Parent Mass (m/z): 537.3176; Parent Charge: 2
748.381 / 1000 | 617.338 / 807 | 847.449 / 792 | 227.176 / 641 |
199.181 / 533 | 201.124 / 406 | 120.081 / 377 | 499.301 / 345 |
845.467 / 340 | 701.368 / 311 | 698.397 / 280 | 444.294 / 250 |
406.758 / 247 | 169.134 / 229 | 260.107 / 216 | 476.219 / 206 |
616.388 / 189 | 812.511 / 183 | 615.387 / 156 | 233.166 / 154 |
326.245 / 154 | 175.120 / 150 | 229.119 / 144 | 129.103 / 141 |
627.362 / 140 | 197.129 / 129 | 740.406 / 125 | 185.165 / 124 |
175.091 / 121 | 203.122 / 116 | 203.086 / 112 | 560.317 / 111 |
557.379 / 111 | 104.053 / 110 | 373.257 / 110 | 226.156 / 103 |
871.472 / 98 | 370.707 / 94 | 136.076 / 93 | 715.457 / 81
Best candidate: LLVMGGSLGAR
How sure: 0.90
Other possibilities: none
PTMs: none
Elemental formula: C46H84N14O13S
Error: +13.4 ppm
Cleavages seen: 5 of 10
From protein: UDP-N-acetylglucosamine--N-acetylmuramyl-(pentapeptide) pyrophosphoryl-undecaprenol N-acetylglucosamine transferase (murG, Q728U8)
Position in protein: 186-196
Taxon: Nitratidesulfovibrio vulgaris
Observed mass: 1072.621 Da
Order not fixed by the main ion series: G6-A10
Labelled peaks:
175.12: y1
560.32: y6
617.34: y7
748.38: y8
847.45: y9
227.18: b2
326.25: b3
199.18: a2
201.12: int(SL)
104.05: imm M

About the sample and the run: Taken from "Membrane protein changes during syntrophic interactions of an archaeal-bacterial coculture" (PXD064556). Organisms in this study: Nitratidesulfovibrio vulgaris str. Hildenborough and Methanococcus maripaludis S2. Experimental condition: material: whole cells; medium: CCMA medium, anaerobic, 37 °C; time: stationary phase. The protease here was trypsin. Fragmentation: HCD; instrument: Orbitrap Exploris 480.